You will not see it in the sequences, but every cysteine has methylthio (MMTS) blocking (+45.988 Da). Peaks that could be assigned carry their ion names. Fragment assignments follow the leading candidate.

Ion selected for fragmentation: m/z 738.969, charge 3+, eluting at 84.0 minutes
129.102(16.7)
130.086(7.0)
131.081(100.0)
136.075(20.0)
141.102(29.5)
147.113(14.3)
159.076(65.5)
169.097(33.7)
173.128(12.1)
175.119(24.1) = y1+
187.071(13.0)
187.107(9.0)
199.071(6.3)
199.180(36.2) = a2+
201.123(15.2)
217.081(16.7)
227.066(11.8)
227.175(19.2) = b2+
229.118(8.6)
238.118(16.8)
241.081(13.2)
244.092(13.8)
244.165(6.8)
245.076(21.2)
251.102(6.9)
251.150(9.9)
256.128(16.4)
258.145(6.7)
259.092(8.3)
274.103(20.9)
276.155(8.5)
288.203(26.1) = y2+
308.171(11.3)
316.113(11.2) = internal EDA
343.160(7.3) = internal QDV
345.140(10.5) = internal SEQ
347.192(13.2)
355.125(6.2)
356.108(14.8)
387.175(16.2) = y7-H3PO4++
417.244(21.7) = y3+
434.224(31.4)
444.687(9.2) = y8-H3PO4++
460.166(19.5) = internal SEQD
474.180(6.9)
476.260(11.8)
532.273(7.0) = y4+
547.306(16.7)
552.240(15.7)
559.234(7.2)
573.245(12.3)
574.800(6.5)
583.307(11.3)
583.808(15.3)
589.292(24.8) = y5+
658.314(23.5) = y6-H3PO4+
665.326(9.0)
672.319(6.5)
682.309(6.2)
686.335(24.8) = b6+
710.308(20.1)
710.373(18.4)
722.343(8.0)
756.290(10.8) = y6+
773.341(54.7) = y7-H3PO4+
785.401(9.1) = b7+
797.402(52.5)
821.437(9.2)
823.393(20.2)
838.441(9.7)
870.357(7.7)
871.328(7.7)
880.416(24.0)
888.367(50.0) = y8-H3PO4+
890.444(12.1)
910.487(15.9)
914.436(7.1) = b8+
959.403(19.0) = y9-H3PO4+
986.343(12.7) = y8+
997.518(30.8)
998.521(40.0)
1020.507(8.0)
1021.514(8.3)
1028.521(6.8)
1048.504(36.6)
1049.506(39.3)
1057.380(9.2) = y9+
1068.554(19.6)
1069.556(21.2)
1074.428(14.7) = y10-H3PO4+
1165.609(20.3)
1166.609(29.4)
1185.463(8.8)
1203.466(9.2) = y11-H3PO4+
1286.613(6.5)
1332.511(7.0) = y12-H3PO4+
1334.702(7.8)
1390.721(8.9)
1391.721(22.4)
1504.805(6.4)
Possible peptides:
#1 ILSEQDVEEDADDS[Phospho]GDELR, probability 99%
Modifications: phosphorylation on S14
Elemental formula: C85H136N23O44P
Calculated mass: 2213.8849 Da
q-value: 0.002
Measured neutral mass: 2213.885 Da

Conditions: Sample species: Marchantia polymorpha. Digestion protease: trypsin. Setup: Orbitrap Exploris 480, HCD.